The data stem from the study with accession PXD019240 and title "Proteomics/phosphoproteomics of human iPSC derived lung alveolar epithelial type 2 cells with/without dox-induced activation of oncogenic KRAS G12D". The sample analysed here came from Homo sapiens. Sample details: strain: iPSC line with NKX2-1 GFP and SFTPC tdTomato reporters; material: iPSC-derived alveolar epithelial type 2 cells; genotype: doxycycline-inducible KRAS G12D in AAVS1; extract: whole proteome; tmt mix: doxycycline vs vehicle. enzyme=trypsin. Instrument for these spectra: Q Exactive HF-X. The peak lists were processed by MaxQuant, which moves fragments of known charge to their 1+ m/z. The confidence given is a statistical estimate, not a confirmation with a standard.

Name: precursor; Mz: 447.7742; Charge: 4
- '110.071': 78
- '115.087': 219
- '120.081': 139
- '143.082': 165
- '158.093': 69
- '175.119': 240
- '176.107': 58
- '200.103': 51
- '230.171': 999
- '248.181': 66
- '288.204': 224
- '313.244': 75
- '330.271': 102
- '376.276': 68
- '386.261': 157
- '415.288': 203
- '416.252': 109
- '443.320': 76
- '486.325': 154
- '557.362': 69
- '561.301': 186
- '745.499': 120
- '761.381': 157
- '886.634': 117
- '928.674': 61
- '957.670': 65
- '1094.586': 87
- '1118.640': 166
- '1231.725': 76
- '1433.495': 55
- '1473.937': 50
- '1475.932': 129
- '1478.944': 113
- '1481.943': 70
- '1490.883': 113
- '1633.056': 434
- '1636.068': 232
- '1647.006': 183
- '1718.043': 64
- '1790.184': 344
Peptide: AAGK(tmt)LK(tmt)AEGSEIR
Certainty: near certain
Calculated mass: 1787.0671 Da
Error: +0.3 ppm
Protein match: Protein disulfide-isomerase (P4HB, P07237)
Order not shown by the fragments: A7-E8, G9-E11
Peaks accounted for:
- '110.071': 78 <?>
- '115.087': 219 <a2>
- '120.081': 139 <?>
- '143.082': 165 <b2>
- '158.093': 69 <y1-NH3>
- '175.119': 240 <y1>
- '176.107': 58 <?>
- '200.103': 51 <b3>
- '230.171': 999 <tag ion>
- '248.181': 66 <?>
- '288.204': 224 <y2>
- '313.244': 75 <?>
- '330.271': 102 <?>
- '376.276': 68 <?>
- '386.261': 157 <?>
- '415.288': 203 <?>
- '416.252': 109 <?>
- '443.320': 76 <?>
- '486.325': 154 <internal-AGK(tmt)>
- '557.362': 69 <b4>
- '561.301': 186 <y5>
- '745.499': 120 <?>
- '761.381': 157 <y7>
- '886.634': 117 <?>
- '928.674': 61 <?>
- '957.670': 65 <?>
- '1094.586': 87 <?>
- '1118.640': 166 <y8>
- '1231.725': 76 <y9>
- '1433.495': 55 <?>
- '1473.937': 50 <?>
- '1475.932': 129 <?>
- '1478.944': 113 <?>
- '1481.943': 70 <?>
- '1490.883': 113 <?>
- '1633.056': 434 <?>
- '1636.068': 232 <?>
- '1647.006': 183 <?>
- '1718.043': 64 <?>
- '1790.184': 344 <?>